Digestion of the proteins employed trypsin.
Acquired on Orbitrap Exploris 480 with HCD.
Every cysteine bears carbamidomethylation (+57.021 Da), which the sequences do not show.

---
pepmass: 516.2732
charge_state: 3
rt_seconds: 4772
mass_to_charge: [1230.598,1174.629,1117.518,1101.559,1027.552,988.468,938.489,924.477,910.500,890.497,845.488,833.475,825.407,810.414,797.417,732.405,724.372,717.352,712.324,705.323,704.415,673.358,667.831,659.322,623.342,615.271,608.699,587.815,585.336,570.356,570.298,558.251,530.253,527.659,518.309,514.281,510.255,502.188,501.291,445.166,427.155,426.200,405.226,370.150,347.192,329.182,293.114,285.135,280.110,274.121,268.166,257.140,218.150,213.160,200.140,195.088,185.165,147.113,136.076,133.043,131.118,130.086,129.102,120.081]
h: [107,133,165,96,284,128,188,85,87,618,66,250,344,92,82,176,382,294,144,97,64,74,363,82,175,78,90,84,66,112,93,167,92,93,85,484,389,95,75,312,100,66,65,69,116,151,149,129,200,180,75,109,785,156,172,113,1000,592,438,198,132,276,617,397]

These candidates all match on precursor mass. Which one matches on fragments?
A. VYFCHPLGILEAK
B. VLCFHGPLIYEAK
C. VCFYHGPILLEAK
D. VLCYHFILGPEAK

It's B: VLCFHGPLIYEAK.

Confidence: probable, 95%
Alternatives: VLCFHGPLLYEAK (unlikely, 5%)
Annotation (first sequence): 185.165 (a2) | 218.150 (y2) | 890.497 (y8) | 129.102 (y1-H2O) | 147.113 (y1) | 514.281 (y9 2+) | 136.076 (imm. Y) | 120.081 (imm. F) | 510.255 (y4) | 724.372 (y12 2+) | 667.831 (y11 2+) | 445.166 (int. CFH) | 1027.552 (y9) | 130.086 (y1-NH3) | 833.475 (y7) | 133.043 (imm. C(cam)) | 274.121 (int. LC) | 623.342 (y5) | 200.140 (y2-H2O) | 558.251 (int. LCFH) | 213.160 (b2) | 329.182 (y3-H2O) | 293.114 (int. YE) | 1174.629 (y10) | 285.135 (int. FH) | 347.192 (y3) | 195.088 (int. HG) | 257.140 (int. FH-CO) | 502.188 (int. CFHG) | 924.477 (b8) | 587.815 (y10 2+) | 659.322 (y11-NH3 2+) | 268.166 (int. GPL) | 405.226 (int. HGPL)